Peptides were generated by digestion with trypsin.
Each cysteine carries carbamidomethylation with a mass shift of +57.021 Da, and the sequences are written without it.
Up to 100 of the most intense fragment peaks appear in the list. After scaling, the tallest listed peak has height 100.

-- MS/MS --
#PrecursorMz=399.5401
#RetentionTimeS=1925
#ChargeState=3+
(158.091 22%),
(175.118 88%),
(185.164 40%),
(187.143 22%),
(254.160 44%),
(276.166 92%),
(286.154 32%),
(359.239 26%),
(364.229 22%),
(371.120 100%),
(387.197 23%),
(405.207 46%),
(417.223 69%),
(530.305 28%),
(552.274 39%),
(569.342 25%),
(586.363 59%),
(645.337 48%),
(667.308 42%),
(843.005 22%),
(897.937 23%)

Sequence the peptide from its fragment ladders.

The precursor at m/z 399.5401 with charge 3+ has a neutral mass of 1195.598 Da.

y-ion series, C-terminus onward, starting at 19.018 (water plus a proton):
y1 175.118: +156.100 = R
y2 276.166: +101.048 = T
y3 405.207: +129.041 = E
y4 552.274: +147.067 = F
y5 667.308: +115.034 = D
Step from the final y ion to the whole peptide (MH+): 529.30 = an open gap

b ladder, starting at 1.007 for a proton, read from the N-terminus:
b2 254.160: +253.153 = a mass that would fit P + R
b3 417.223: +163.063 = Y
b4 530.305: +113.082 = L/I
b5 645.337: +115.032 = D

Result: [253.153]YLDFETR, incomplete where a mass is shown. Any L could be I.

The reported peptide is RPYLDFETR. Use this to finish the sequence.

253.153: RP, 253.154 by calculation
Calculated mass 1195.599 Da; observed 1195.598 Da.

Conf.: high, 99%
Peaks accounted for:
ion	m/z
y2	276.166
y1	175.118
b3	417.223
b5	645.337
y3	405.207
b2	254.160
y5	667.308
y4	552.274
b4	530.305
y3-H2O	387.197
y1-NH3	158.091